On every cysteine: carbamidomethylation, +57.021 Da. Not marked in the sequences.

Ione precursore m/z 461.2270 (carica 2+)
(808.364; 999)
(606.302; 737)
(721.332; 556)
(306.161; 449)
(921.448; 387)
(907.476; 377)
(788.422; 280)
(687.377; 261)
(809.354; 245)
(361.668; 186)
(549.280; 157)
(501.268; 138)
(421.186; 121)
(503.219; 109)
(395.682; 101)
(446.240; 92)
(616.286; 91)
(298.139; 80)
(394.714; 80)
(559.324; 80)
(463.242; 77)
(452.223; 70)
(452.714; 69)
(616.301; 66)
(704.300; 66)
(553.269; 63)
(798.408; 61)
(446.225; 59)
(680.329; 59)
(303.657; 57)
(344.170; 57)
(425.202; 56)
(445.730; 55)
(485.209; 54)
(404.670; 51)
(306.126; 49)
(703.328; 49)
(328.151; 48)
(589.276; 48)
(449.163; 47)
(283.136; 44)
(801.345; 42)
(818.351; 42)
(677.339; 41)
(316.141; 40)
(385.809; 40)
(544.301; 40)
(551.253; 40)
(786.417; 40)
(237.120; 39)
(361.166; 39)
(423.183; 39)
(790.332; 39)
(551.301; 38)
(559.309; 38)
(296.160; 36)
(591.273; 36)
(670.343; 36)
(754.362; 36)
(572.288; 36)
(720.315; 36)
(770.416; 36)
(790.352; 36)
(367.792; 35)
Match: LSDGKDMR
Assignment confidence: 99%
Other candidates: none close
Modified residues: none | Theoretical neutral mass: 920.4386 Da | Precursor mass error: +1.0 ppm | Share of listed intensity explained: 55% | From protein: Vegetatible incompatibility protein HET-E-1 (CCNA_00326, A0A0H3C517) | Taxon: Caulobacter vibrioides | Neutral mass: 920.439 Da | Order not fixed by the main ion series: M7-R8
Fragment ions: b3-H2O 298.14; y5++ 303.66; y2 306.16; y6++ 361.17; y7-H2O++ 395.68; y3 421.19; prec-H2O++ 452.22; prec-NH3++ 452.71; b5 501.27; y4 549.28; y5-NH3 589.28; y5 606.30; b6 616.30; y6-H2O 703.33; y6-NH3 704.30; y6 721.33; y7-H2O 790.35; y7 808.36; prec 921.45

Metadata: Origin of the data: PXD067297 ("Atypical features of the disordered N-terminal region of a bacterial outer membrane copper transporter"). Material from Caulobacter vibrioides NA1000 was analysed. Conditions of this sample: strain: NA1000; medium: PYE. Cleaved with trypsin. Spectra were acquired on timsTOF Pro.